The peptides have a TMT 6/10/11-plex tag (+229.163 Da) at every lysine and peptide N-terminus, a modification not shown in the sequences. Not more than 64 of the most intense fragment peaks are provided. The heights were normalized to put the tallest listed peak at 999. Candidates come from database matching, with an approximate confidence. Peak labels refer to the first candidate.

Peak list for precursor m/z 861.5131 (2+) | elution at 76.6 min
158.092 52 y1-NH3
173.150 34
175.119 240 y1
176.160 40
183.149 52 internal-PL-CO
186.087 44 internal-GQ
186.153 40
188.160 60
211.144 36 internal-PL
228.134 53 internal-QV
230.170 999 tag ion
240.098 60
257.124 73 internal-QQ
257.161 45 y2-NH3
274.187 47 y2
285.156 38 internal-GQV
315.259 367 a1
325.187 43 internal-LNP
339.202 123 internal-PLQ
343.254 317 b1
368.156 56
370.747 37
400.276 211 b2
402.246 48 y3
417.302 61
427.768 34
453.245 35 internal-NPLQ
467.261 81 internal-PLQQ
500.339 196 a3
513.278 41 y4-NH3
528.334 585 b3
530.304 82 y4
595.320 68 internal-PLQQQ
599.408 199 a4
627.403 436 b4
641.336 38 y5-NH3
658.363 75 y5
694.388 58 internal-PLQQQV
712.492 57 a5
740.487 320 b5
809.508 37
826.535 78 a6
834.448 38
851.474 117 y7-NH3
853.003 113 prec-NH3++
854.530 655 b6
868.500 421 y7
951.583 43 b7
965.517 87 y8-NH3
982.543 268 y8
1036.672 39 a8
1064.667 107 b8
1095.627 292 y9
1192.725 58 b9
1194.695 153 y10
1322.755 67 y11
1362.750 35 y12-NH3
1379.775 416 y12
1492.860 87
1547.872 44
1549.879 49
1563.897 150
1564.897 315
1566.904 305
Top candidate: IGQVLNPLQQQVR - very strong
Modified residues: only the fixed ones; Chemical formula: C73[13C]4H133N22[15N]O21; Calculated mass: 1721.0151 Da; Intensity explained: 85%; Bonds covered: 12 of 12; Taxon: Drosophila melanogaster; Measured neutral mass: 1721.012 Da; Order taken from the database: none

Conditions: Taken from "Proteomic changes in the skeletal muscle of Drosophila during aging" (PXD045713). Species: Drosophila melanogaster. Recorded for this sample: run type: fraction series; strain: w1118; material: thorax (skeletal muscle), male; mixed conditions: age 1 week and 8 weeks; fraction: 11. The proteins had been digested by trypsin. Setup: Orbitrap Fusion, HCD.